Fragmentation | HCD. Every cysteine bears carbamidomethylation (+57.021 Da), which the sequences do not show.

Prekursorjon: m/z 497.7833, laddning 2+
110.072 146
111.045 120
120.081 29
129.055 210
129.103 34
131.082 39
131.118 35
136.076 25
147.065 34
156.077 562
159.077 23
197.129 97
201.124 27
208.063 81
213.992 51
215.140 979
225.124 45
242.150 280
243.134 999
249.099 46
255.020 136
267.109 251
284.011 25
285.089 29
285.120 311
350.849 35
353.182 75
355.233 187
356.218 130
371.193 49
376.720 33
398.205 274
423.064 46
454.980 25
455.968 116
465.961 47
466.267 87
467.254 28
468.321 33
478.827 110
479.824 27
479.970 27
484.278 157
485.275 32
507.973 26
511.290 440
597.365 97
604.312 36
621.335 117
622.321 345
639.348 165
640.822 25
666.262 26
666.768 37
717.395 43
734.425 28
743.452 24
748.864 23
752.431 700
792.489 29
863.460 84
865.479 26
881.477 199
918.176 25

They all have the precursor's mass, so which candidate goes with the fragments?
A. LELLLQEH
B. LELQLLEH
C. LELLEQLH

B; LELQLLEH.

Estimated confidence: very high, 99%
Peaks accounted for:
| m/z | ion |
|---|---|
| 156.08 | y(1) |
| 285.12 | y(2) |
| 398.21 | y(3) |
| 511.29 | y(4) |
| 639.35 | y(5) |
| 752.43 | y(6) |
| 376.72 | y(6)^2+ |
| 881.48 | y(7) |
| 243.13 | b(2) |
| 356.22 | b(3) |
| 484.28 | b(4) |
| 597.37 | b(5) |
| 267.11 | y(2)-H2O |
| 621.34 | y(5)-H2O |
| 622.32 | y(5)-NH3 |
| 734.43 | y(6)-H2O |
| 863.46 | y(7)-H2O |
| 225.12 | b(2)-H2O |
| 466.27 | b(4)-H2O |
| 467.25 | b(4)-NH3 |
| 215.14 | a(2) |
| 242.15 | int. LQ |
| 353.18 | int. ELQ-H2O |
| 355.23 | int. LQL |
| 371.19 | int. ELQ |
| 468.32 | int. LQLL |
| 110.07 | imm H |